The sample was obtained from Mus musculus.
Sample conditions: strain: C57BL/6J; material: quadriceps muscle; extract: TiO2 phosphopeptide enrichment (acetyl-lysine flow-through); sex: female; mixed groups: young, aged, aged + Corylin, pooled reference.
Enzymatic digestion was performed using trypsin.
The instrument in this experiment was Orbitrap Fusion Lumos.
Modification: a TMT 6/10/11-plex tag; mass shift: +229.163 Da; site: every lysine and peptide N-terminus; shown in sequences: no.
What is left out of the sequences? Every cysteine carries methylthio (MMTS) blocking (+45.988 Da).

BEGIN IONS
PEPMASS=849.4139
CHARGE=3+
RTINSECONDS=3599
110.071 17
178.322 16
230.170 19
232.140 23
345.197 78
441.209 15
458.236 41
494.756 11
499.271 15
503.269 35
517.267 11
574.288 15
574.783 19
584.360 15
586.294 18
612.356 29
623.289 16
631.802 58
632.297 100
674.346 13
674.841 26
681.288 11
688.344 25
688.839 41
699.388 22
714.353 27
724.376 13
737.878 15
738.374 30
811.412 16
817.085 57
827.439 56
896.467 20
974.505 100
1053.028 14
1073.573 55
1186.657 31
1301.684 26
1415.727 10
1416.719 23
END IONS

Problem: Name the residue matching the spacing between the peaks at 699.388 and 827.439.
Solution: Spacing 128.051 -> glutamine (Q), residue mass 128.059.

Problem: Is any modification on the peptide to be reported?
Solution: Yes, record phosphorylation on S7.

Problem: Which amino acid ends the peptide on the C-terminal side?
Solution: Arginine, symbol R.

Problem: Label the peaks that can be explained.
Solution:
  232.140 y2 +GR
  458.236 y4 +PE
  586.294 y5 +Q
  714.353 y6 +Q
  974.505 y8 +FL
  1073.573 y9 +V
  1186.657 y10 +L
  1301.684 y11 +D
  1415.727 y12 +N
  345.197 b1 +D
  499.271 b3 +PG
  612.356 b4 +L
  699.388 b5 +S
  827.439 b6 +Q
  441.209 y4-NH3
  896.467 b7-H3PO4
  517.267 b8-H3PO4²⁺
  574.288 b9-H3PO4²⁺
  631.802 b10-H3PO4²⁺
  688.344 b11-H3PO4²⁺
  737.878 b12-H3PO4²⁺
  811.412 b13-H3PO4²⁺
  584.360 a4
  110.071 imm H
  230.170 cleaved tag
  688.839 b11-H3PO4²⁺ M+1

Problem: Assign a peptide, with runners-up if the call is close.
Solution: DPGLSQS[+79.9663]HNDLVFLQQPEGR, 90%; DPGLS[+79.9663]QSHNDLVFLQQPEGR, 10%